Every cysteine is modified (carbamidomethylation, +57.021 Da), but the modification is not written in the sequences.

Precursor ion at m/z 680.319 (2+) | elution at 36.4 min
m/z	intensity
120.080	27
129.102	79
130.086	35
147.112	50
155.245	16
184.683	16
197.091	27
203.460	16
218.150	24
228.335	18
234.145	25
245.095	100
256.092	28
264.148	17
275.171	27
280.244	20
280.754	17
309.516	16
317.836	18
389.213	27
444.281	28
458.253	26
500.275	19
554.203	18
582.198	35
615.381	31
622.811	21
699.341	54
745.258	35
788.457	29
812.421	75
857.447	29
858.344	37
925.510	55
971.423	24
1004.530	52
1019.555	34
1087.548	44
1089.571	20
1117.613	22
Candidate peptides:
1. (+26)-DMGDHYLLNGAK, 80%
Labelled peaks: 245.095 -> a2, 129.102 -> y1-H2O, 147.112 -> y1, 1087.548 -> y10, 858.344 -> b7, 130.086 -> y1-NH3, 582.198 -> b5, 745.258 -> b6, 615.381 -> y6, 275.171 -> y3, 389.213 -> y4, 458.253 -> y8^2, 218.150 -> y2, 971.423 -> b8, 554.203 -> a5

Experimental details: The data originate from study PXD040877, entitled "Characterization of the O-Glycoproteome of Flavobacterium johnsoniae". Organism(s): Flavobacterium johnsoniae UW101. Sample details: strain: UW101; extract: SDS-PAGE gel bands, trypsin digest. Protein cleavage by trypsin. These spectra were measured on Orbitrap Fusion Lumos.